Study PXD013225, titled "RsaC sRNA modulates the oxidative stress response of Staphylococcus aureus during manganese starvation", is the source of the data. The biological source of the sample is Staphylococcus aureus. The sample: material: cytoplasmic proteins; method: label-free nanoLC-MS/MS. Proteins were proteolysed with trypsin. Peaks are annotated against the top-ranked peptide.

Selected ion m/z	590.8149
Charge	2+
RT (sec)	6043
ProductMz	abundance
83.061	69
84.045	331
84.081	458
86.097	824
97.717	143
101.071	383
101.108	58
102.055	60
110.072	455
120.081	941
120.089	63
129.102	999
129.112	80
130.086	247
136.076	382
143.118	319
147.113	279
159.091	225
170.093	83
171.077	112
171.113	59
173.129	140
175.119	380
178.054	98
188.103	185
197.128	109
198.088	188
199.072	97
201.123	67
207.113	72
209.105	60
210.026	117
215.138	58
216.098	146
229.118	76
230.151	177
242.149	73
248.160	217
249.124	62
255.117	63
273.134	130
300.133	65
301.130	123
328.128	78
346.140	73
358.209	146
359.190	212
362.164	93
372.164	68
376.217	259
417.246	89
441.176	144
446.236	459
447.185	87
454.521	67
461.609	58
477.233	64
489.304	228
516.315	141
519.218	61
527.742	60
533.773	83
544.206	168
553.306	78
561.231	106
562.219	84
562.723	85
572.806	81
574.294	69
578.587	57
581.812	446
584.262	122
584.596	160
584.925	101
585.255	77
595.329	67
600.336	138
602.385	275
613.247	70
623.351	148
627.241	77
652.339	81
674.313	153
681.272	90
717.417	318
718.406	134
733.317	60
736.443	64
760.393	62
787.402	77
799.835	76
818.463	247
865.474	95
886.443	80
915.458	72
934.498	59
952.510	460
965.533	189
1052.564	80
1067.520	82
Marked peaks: 129.102 y1-H2O+, 120.081 imm. F, 86.097 imm. L/I, 84.081 imm. K-NH3, 581.812 parent-H2O++, 101.071 a1+, 84.045 imm. Q-NH3, 717.417 y6+, 147.113 y1+, 602.385 y5+, 376.217 y3+, 818.463 y7+, 130.086 y1-NH3+, 489.304 y4+, 248.160 y2+, 359.190 y3-NH3+, 965.533 y8+, 198.088 b2-H2O+, 188.103 a2+, 230.151 y2-H2O+, 674.313 b6-H2O+, 216.098 b2+, 358.209 y3-H2O+, 561.231 b5-H2O+, 199.072 b2-NH3+, 447.185 b4-NH3+, 562.219 b5-NH3+, 1052.564 y9+, 787.402 b7-H2O+, 229.118 int DL, 346.140 b3-NH3+, 242.149 int IQ, 915.458 b8-H2O+, 201.123 int DL-CO, 477.233 int FTDL, 249.124 int FT, 101.108 imm. K
Possible peptides: {"QSFTDLIQTK": "99%"}
Calculated mass: 1179.6136 Da
Intensity explained: 54%
Bond coverage: 9 of 9
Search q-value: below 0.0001
Order not shown by the fragments: none